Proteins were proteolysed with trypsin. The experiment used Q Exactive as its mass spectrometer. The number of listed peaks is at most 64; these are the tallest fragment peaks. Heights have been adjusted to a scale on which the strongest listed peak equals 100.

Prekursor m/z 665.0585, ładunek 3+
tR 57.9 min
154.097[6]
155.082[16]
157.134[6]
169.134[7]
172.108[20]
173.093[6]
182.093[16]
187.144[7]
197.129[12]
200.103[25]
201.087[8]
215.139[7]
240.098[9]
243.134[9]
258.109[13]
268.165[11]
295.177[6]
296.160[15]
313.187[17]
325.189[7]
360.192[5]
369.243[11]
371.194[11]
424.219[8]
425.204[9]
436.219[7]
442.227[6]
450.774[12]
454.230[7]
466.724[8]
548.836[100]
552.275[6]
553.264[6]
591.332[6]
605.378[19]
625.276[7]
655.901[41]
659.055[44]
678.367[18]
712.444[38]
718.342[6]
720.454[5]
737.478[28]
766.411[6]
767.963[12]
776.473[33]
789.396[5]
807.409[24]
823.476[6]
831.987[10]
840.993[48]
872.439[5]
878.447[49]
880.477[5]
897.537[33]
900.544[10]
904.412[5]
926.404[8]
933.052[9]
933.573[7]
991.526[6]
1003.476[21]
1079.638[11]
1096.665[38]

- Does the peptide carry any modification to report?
  No, none.

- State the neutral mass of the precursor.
  The m/z less the proton mass (1.00728), all multiplied by 3, is 1992.154 Da.

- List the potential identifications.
  QAIEQLTIPVYPIVRPR
Probability: 0.99

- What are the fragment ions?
  internal-PV-CO 169.134 | a2 172.108 | b2-H2O 182.093 | internal-LT-CO 187.144 | internal-PV 197.129 | b2 200.103 | internal-LT 215.139 | internal-EQ-H2O 240.098 | internal-IE 243.134 | internal-EQ 258.109 | b3-H2O 295.177 | b3-NH3 296.160 | b3 313.187 | internal-PVY 360.192 | y6++ 369.243 | internal-IEQ 371.194 | b4-H2O 424.219 | b4-NH3 425.204 | b4 442.227 | y7++ 450.774 | y9++ 548.836 | b5-H2O 552.275 | b5-NH3 553.264 | y10++ 605.378 | y11++ 655.901 | p-H2O+++ 659.055 | y12++ 712.444 | y6-NH3 720.454 | y6 737.478 | b7-H2O 766.411 | y13-NH3++ 767.963 | y13++ 776.473 | y14-H2O++ 831.987 | y14++ 840.993 | b8-NH3 880.477 | y7 900.544 | y16++ 933.052 | y9-NH3 1079.638 | y9 1096.665

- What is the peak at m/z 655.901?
  m/z 655.901 is y11++: the last 11 residues (TIPVYPIVRPR), charge 2+.